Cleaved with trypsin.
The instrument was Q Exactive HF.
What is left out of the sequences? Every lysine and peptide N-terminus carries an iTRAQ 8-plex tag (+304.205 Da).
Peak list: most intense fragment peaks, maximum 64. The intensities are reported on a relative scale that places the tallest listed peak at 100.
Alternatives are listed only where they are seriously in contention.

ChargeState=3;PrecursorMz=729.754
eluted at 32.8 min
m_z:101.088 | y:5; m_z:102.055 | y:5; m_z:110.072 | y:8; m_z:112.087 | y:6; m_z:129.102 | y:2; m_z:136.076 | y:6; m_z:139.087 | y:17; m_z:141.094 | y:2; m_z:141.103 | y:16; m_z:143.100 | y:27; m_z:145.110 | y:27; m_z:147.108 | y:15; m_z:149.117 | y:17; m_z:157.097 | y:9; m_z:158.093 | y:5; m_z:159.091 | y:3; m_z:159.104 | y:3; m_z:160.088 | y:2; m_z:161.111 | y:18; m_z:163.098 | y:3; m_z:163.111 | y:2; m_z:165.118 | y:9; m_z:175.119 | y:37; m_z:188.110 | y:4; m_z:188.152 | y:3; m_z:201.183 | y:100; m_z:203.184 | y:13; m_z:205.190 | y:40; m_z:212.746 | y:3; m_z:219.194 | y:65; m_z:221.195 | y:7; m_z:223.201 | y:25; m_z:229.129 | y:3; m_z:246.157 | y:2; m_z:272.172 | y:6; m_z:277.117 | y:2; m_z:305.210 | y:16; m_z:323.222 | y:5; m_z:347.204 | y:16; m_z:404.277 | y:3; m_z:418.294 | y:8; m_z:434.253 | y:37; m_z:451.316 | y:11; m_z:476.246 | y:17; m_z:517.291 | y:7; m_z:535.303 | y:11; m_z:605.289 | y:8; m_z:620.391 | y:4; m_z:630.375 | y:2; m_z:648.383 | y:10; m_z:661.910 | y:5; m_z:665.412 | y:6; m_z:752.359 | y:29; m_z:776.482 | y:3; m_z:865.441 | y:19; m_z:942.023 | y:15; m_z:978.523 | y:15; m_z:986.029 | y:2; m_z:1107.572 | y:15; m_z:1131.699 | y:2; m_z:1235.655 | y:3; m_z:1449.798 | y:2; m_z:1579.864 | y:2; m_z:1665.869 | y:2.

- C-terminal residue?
  The residue is arginine (R).

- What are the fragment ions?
  y1 +R 175.12, y2 +A 246.16, y3 +T 347.20, y4 +E 476.25, y5 +E 605.29, y6 +F 752.36, y7 +I 865.44, y8 +L 978.52, y9 +E 1107.57, b1 +E 434.25, b2 +T 535.30, b3 +L 648.38, b6++ +KEL 661.91, y1-NH3 158.09, y2-NH3 229.13, b2-H2O 517.29, b3-H2O 630.38, a3 620.39, int. TLKE 776.48, immonium E 102.06, immonium R-NH3 112.09, tag ion 305.21

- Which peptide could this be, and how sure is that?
  ETLKELIFEETAR
Match confidence: confident, 99%
Other candidates: -

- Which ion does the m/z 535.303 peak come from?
  At m/z 535.303: b2, corresponding to the first 2 residues (ET), charge 1+.

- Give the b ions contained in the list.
  b1, b2, b3 and b6.